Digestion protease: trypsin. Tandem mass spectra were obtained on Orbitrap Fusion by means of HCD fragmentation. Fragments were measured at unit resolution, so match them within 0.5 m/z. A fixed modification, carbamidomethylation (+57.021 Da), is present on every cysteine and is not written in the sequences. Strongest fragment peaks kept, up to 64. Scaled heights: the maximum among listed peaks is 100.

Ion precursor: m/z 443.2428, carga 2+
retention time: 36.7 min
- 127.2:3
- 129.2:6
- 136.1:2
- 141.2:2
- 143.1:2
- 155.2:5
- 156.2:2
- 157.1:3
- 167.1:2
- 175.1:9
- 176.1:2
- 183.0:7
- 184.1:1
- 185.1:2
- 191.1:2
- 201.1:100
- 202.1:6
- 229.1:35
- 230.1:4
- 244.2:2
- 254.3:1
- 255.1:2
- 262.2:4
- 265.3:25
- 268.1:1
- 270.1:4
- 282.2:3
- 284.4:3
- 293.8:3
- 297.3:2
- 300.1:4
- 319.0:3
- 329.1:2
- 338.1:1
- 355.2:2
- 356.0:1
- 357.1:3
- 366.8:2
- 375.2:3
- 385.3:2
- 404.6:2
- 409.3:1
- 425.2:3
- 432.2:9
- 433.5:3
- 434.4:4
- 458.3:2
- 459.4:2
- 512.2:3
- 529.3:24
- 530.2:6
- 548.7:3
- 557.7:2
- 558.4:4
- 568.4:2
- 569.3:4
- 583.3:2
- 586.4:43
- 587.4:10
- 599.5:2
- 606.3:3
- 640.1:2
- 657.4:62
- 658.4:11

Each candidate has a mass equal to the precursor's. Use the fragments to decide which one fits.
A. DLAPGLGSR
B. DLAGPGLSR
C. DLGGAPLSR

B (DLAGPGLSR). Matches among the b and y ions: 11 for A, 14 for B and 7 for C.

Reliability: 0.99
Explained peaks:
- 201.1: a2
- 657.4: y7
- 586.4: y6
- 229.1: b2
- 265.3: y5++
- 529.3: y5
- 658.4: y7 iso1
- 587.4: y6 iso1
- 175.1: y1
- 432.2: y4
- 530.2: y5 iso1
- 262.2: y2
- 300.1: b3
- 569.3: y6-NH3
- 606.3: b7-H2O
- 282.2: b3-H2O
- 357.1: b4
- 512.2: y5-NH3
- 375.2: y3
- 157.1: y1-H2O
- 568.4: y6-H2O